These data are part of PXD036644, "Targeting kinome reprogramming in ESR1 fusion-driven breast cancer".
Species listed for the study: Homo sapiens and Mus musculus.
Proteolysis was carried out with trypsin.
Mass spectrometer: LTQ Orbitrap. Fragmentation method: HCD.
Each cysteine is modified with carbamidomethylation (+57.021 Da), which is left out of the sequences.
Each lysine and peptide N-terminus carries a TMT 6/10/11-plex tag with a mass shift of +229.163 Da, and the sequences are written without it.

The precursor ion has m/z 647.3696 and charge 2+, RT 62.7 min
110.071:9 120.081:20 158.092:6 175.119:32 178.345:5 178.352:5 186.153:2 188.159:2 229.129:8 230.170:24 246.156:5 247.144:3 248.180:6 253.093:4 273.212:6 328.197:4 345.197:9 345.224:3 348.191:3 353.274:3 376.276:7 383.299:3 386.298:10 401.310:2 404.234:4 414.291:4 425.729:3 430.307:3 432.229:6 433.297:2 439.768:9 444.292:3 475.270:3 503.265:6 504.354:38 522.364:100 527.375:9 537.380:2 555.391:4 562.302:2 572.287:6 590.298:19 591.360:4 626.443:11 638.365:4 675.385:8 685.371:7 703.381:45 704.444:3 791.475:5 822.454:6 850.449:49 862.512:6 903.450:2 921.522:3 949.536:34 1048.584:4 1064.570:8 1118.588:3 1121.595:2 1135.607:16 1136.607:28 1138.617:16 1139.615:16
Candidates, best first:
#1 DSASLFVVAR (prob. 0.99)
Molecular formula: C55[13C]4H97N14[15N]O17 | Theoretical neutral mass: 1292.7291 Da | Precursor mass error: -3.5 ppm | Share of listed intensity explained: 44% | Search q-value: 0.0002 | Precursor neutral mass: 1292.725 Da | Order taken from the database: none
Fragment annotation:
* 175.119 = y1
* 246.156 = y2
* 345.224 = y3
* 444.292 = y4
* 591.360 = y5
* 704.444 = y6
* 791.475 = y7
* 862.512 = y8
* 345.197 = b1
* 432.229 = b2
* 503.265 = b3
* 590.298 = b4
* 703.381 = b5
* 850.449 = b6
* 1048.584 = b8
* 158.092 = y1-NH3
* 229.129 = y2-NH3
* 328.197 = y3-NH3
* 572.287 = b4-H2O
* 685.371 = b5-H2O
* 404.234 = a2
* 562.302 = a4
* 675.385 = a5
* 822.454 = a6
* 638.365 = precursor-H2O++
* 247.144 = int(FV)
* 348.191 = int(SLF)
* 120.081 = immonium F
* 230.170 = intact tag